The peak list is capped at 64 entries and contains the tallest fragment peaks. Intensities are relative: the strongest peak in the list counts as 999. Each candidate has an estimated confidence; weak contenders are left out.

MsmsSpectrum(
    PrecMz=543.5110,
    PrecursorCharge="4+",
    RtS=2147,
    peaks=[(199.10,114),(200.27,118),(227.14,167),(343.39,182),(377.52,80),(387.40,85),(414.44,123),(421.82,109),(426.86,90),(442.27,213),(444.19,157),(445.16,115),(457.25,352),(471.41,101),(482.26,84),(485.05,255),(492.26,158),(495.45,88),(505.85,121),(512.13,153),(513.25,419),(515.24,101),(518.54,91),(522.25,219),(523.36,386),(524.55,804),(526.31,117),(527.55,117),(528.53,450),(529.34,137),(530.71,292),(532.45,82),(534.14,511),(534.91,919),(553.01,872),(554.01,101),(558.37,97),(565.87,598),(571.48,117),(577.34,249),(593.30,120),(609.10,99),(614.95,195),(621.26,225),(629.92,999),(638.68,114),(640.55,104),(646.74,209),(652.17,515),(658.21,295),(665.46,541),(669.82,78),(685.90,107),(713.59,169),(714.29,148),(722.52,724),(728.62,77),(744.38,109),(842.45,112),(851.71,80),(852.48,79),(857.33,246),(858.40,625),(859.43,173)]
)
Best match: AQEIASQNAQFMM(+15.99)NHAHVK
Match probability: 0.70
Could also be: AQEIASQNAQFM(+15.99)MNHAHVK, probability 0.30
The doubt is over which residue is modified.
From protein: Peptidoglycan-associated lipoprotein (pal, A0A1E7YUL5) | Location: 97-115 | Taxon: Acidithiobacillus caldus
Matched peaks (top candidate):
200.27	b2
377.52	y9^3
442.27	b4
457.25	b9^2
513.25	b5
524.55	y13^3
565.87	y9^2
629.92	y10^2
665.46	y11^2
722.52	y12^2
728.62	b7
842.45	b8

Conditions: Source organism: Acidithiobacillus caldus. Experimental condition: strain: DSM 8584; genome: GCF_000175575.2; setting: axenic continuous culture, 38 °C; medium: Mackintosh basal salt medium with 5 mM potassium tetrathionate, pH 2.0. Cleavage enzyme: trypsin. MS instrument: LTQ Orbitrap Elite | fragmentation: CID. MS2 resolution: low (0.5 m/z tolerance).